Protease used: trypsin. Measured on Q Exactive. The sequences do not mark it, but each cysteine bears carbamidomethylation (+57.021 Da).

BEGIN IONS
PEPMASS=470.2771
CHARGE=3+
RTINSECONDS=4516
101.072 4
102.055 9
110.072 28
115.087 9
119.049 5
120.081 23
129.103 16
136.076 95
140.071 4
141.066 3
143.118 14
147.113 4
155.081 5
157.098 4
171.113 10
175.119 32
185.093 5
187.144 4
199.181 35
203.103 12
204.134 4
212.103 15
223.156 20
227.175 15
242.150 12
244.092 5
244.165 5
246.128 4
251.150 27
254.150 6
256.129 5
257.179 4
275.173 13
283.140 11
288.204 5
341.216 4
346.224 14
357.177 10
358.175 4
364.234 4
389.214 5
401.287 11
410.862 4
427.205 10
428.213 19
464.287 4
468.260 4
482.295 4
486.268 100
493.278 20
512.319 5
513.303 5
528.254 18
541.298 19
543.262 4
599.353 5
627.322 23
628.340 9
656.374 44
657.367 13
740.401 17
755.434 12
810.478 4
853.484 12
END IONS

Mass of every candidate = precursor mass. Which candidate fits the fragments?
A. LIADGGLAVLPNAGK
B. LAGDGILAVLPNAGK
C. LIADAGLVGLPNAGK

C, LIADAGLVGLPNAGK. Matched b and y ions stand at 8 for A, 9 for B and 11 for C.

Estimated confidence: 99%
Peak identities: 147.11 [y(1) +K]; 204.13 [y(2) +G]; 275.17 [y(3) +A]; 389.21 [y(4) +N]; 486.27 [y(5) +P]; 599.35 [y(6) +L]; 656.37 [y(7) +G]; 755.43 [y(8) +V]; 227.18 [b(2) +LI]; 541.30 [b(6)]; 810.48 [b(9) +LVG]; 129.10 [y(1)-H2O]; 199.18 [a(2)]; 513.30 [a(6)]; 242.15 [internal AGL]; 244.09 [internal DAG]; 283.14 [internal PNA]; 341.22 [internal AGLV]; 357.18 [internal DAGL]
Probable co-eluting peptide: HLIEYPGTILIVTHDR (4+), giving 175.12 [y(1)]; 251.15 [b(2)]; 364.23 [b(3)]; 427.21 [y(3)]; 493.28 [b(4)]; 528.25 [y(4)]; 627.32 [y(5)]; 740.40 [y(6)]; 853.48 [y(7)]